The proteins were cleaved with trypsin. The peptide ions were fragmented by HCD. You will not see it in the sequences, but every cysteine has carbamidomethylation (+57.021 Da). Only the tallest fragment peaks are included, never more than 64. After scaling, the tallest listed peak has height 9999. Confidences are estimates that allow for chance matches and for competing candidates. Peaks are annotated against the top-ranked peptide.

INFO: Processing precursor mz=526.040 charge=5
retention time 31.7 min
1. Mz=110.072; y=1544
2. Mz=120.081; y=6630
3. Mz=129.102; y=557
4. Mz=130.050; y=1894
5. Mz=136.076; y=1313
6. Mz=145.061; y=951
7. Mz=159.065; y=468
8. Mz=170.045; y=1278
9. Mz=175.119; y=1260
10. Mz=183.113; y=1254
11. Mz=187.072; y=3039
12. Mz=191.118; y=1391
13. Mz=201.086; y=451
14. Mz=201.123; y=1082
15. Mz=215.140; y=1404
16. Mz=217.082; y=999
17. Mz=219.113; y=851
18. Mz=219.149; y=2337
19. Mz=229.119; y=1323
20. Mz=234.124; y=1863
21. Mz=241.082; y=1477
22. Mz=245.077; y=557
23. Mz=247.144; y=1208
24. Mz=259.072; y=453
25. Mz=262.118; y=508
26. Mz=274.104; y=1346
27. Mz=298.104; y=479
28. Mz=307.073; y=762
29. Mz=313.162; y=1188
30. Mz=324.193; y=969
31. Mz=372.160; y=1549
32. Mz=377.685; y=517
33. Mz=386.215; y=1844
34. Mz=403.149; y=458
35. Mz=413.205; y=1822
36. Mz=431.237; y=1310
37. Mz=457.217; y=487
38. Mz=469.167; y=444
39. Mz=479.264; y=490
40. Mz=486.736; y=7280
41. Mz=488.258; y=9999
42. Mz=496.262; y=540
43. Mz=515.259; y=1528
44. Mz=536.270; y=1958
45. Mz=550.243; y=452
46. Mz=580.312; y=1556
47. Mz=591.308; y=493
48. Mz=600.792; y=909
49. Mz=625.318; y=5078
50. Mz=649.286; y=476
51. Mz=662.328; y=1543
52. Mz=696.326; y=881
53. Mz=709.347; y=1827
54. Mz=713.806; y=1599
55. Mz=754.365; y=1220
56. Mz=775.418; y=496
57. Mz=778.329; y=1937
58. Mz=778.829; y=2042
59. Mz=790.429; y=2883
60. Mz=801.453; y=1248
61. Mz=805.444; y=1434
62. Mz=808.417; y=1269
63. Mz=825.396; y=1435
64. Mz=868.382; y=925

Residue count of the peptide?
Residue count: 25.

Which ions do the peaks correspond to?
175.119: y1 +R, 431.237: y4 +GQA, 488.258: y5 +G, 625.318: y6 +H, 313.162: y6 2+, 754.365: y7 +E, 377.685: y7 2+, 825.396: y8 +A, 413.205: y8 2+, 486.736: y9 2+ +F, 536.270: y10 2+ +V, 600.792: y11 2+ +E, 217.082: b2 +SQ[Deamidated], 469.167: b4 +DH, 696.326: b6 +KV, 868.382: b8 +GD, 649.286: b13 2+, 713.806: b14 2+ +E, 778.329: b15 2+ +E, 145.061: internal SG, 187.072: internal EG, 191.118: internal FA-CO, 201.086: internal AE, 201.123: internal EV-CO, 219.113: internal FA, 219.149: internal VF-CO, 229.119: internal EV, 245.077: internal Q[Deamidated]D, 247.144: internal VF, 274.104: internal SGE, 403.149: internal SGEE, 110.072: imm(H), 120.081: imm(F), 778.829: b15 2+ iso1

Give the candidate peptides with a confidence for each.
SQ[Deamidated]DHKVGDEGVSGEEVFAEHGGQAR
How sure: almost certain, 99%

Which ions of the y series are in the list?
y1, y4, y5, y6, y7, y8, y9, y10 and y11.

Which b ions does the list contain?
b2, b4, b6, b8, b13, b14 and b15.